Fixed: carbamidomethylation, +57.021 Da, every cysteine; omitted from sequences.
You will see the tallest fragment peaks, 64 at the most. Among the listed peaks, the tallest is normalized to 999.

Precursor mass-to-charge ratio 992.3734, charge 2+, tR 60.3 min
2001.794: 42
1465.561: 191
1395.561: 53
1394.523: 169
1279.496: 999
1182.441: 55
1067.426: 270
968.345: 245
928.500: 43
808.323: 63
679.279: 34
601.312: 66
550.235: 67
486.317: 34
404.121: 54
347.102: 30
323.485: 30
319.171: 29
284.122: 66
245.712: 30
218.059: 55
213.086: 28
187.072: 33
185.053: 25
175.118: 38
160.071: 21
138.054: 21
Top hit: DSVGCADPDVCEEACGSR (confidence 0.99)
PTMs: only the fixed ones | Precursor error: -4.1 ppm | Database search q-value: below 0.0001 | Species: Mytilus edulis | Measured neutral mass: 1982.732 Da | Order not fixed by the main ion series: D1-C5, A14-C15, G16-S17
Ions assigned: 175.118 = y1, 185.053 = b2-H2O, 213.086 = int(DP), 218.059 = int(GC), 284.122 = b3-H2O, 319.171 = y3, 347.102 = int(CAD), 404.121 = int(GCAD), 550.235 = y5, 679.279 = y6, 808.323 = y7, 968.345 = y8, 1067.426 = y9, 1182.441 = y10, 1279.496 = y11, 1394.523 = y12, 1465.561 = y13

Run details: Derived from Mytilus edulis. Conditions of this sample: material: digestive gland mitochondria; extract: phosphoprotein enrichment; treatment: hypoxia-reoxygenation (10 min anoxia, 15 min reoxygenation). For digestion, trypsin was used. The data come from Q Exactive.